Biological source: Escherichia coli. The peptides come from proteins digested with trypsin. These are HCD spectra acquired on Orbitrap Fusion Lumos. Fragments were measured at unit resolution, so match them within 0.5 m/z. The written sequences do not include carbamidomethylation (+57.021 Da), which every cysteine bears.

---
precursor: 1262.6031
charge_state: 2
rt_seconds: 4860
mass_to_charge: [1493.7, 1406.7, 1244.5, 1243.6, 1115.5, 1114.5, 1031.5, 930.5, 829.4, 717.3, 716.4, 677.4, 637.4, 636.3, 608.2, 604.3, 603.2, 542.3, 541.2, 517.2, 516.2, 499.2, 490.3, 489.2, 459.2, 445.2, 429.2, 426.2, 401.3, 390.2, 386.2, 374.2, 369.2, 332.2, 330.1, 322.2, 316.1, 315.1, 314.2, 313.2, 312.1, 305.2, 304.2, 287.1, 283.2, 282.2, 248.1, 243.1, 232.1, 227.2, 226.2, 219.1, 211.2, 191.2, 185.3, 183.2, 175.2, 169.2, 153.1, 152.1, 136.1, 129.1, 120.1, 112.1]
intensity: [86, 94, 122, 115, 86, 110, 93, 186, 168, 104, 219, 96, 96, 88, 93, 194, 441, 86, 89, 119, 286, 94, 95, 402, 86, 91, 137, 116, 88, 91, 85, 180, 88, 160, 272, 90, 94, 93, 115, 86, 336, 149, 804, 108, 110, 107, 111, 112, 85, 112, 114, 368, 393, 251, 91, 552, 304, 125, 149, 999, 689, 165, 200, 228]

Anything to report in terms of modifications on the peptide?
Yes. Modification(s): oxidation on M12.

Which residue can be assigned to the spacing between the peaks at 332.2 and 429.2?
A difference of 97.0 is observed; it matches proline (P), residue mass 97.1.

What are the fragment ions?
175.2 is y1 +R, 516.2 is y4 +PDE, 603.2 is y5 +S, 716.4 is y6 +L, 829.4 is y7 +L, 930.5 is y8 +T, 1031.5 is y9 +T, 219.1 is b2 +AF, 332.2 is b3 +L, 429.2 is b4 +P, 542.3 is b5 +I, 1493.7 is b12, 287.1 is y2-NH3, 499.2 is y4-NH3, 314.2 is b3-H2O, 191.2 is a2, 401.3 is a4, 677.4 is a6, 304.2 is a3 or y2, 120.1 is imm. F, 136.1 is imm. Y, 517.2 is y4 13C, 604.3 is y5 13C, 717.3 is y6 13C

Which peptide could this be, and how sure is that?
AFLPIYDFSYEM(+15.99)TTLLSPDER
Posterior probability: 99%
Alternatives: -

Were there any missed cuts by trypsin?
No site was missed.